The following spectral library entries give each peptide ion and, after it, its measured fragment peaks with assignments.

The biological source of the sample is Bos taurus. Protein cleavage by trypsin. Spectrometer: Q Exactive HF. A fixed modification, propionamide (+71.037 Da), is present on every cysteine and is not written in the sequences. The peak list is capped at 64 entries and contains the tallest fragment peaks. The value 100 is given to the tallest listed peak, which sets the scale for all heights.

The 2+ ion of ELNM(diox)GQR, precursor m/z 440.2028
* 70.065=3
* 72.081=6
* 84.045=10 Imm-E-H2O
* 84.081=3
* 86.097=100 Imm-L/I
* 86.103=3
* 87.056=16 Imm-N
* 88.040=4
* 102.055=9 a(1)
* 112.087=4 Imm-R-NH3
* 129.066=5
* 129.102=7
* 130.087=4
* 141.066=6
* 147.113=14
* 169.134=6
* 170.093=3
* 175.119=27 y(1)
* 180.102=70
* 197.128=67
* 209.128=3
* 212.960=3
* 215.139=48 a(2)
* 225.123=18 b(2)-H2O
* 243.134=4 b(2)
* 244.100=8
* 246.183=3
* 250.086=3 int(NM(diox)-CO)
* 261.127=5
* 272.594=3
* 278.080=6 int(NM(diox))
* 281.107=6
* 286.149=5 y(2)-NH3
* 302.112=11
* 303.177=6 y(2)
* 310.627=4 y(5)-NH3 2+
* 311.674=3
* 319.138=6 y(5) 2+
* 339.166=21 b(3)-H2O
* 343.172=5 y(3)-NH3
* 351.674=5
* 358.654=3
* 360.199=41 y(3)
* 374.131=4
* 383.673=4
* 408.217=18
* 417.244=9
* 422.695=5
* 423.203=3
* 431.216=12
* 431.711=12
* 502.197=6 b(4)-H2O
* 506.203=3 y(4)-NH3
* 523.227=22 y(4)
* 533.212=3
* 559.232=3
* 601.294=4
* 603.213=12
* 619.304=39
* 620.227=13
* 637.270=41 y(5)
* 648.239=7
* 702.339=5
* 766.339=10
Match confidence: strong

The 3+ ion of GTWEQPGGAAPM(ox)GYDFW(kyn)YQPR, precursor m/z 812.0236
* 175.119=17 y(1)
* 181.097=12
* 187.087=14
* 212.102=30 int(PGG)
* 240.097=10
* 243.133=10
* 245.094=40 int(PM(ox))
* 255.144=25 y(2)-NH3
* 259.075=11
* 272.171=97 y(2)
* 283.140=38 int(QPG)
* 288.133=11 int(TW)
* 299.101=18
* 302.115=13 int(PM(ox)G)
* 316.129=50 int(WE)
* 323.132=11
* 326.183=39
* 327.146=60 b(3)-H2O
* 345.154=21 b(3)
* 354.178=69 int(PGGAA)
* 394.170=23
* 400.230=43 y(3)
* 427.161=12
* 437.183=16
* 444.186=29 int(WEQ)
* 446.200=15 a(4)
* 456.185=23 b(4)-H2O
* 474.198=37 b(4)
* 545.265=15
* 558.310=32
* 563.294=58 y(4)
* 566.230=12
* 566.766=19
* 580.210=30 int(PM(ox)GYD)
* 584.243=16 b(5)-H2O
* 598.263=14
* 602.259=13 b(5)
* 708.324=37 y(11)-CH4SO 2+
* 736.343=13 y(5)-NH3
* 740.320=100 y(11) 2+
* 744.329=12
* 753.368=58 y(5)
* 775.833=15 y(12) 2+
* 790.353=13
* 855.448=11
* 884.390=15 b(9)
* 884.904=28 y(16)-CH4SO 2+
* 900.436=80 y(6)
* 916.901=70 y(16) 2+
* 933.376=18
* 937.410=16 b(10)-H2O
* 940.431=10
* 955.435=29 b(10)
* 956.423=10
* 1015.459=76 y(7)
* 1021.551=20
* 1068.517=17
* 1132.527=39
* 1178.519=19 y(8)
* 1235.546=90 y(9)
* 1318.581=14 y(10)-CH4SO
* 1415.632=59 y(11)-CH4SO
* 1479.632=66 y(11)
* 1610.814=16
Match confidence: strong